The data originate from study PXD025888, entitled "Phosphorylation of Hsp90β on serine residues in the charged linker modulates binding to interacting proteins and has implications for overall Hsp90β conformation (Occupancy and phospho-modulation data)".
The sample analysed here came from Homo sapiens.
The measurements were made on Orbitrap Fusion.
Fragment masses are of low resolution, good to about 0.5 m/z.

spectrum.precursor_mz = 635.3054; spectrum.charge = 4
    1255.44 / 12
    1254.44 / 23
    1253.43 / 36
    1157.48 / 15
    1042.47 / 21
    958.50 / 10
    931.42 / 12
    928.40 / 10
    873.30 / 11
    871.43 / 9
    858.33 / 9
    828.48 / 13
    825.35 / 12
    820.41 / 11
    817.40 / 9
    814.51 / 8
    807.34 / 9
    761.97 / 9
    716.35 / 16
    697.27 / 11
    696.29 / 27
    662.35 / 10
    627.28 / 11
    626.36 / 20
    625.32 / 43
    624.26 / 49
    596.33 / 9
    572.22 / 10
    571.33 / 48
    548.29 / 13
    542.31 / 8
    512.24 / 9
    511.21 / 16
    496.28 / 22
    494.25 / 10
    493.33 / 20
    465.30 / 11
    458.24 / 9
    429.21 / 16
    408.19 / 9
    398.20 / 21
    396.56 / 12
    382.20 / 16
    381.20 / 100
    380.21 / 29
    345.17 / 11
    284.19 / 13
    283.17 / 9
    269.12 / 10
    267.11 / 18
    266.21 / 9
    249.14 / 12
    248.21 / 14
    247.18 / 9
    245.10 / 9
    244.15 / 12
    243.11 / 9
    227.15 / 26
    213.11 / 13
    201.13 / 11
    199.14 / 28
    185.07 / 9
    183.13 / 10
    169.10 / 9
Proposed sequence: ILEHMPVSNQK[Label:13C(6)15N(2)]PDTDEAEDPEK[Label:13C(6)15N(2)] - secure
PTMs: a heavy SILAC label on K11 and a heavy SILAC label on K22 | Chemical formula: C94[13C]12H168N24[15N]4O41S | Calculated monoisotopic mass: 2537.1926 Da | Mass error: -0.1 ppm | Share of listed intensity explained: 50% | Neutral mass: 2537.192 Da | Residues whose order the peaks leave open: E3-H4, P6-V7, S8-N9, Q10-K11, P12-D15, E21-K22
Interpreted peaks:
y3: 381.20
b5: 624.26
y5: 625.32
y11: 1253.43
a2: 199.14
y6: 696.29
b2: 227.15
y11 M+1: 1254.44
y4: 496.28
b4: 493.33
y5 M+1: 626.36
y2-17: 267.11
b9^2: 511.21
y3 M+1: 382.20
y2: 284.19
y7: 825.35
y6 M+1: 697.27
b7: 820.41
a4: 465.30
a5: 596.33
y7-18 or y14-18^2: 807.34
b4^2: 247.18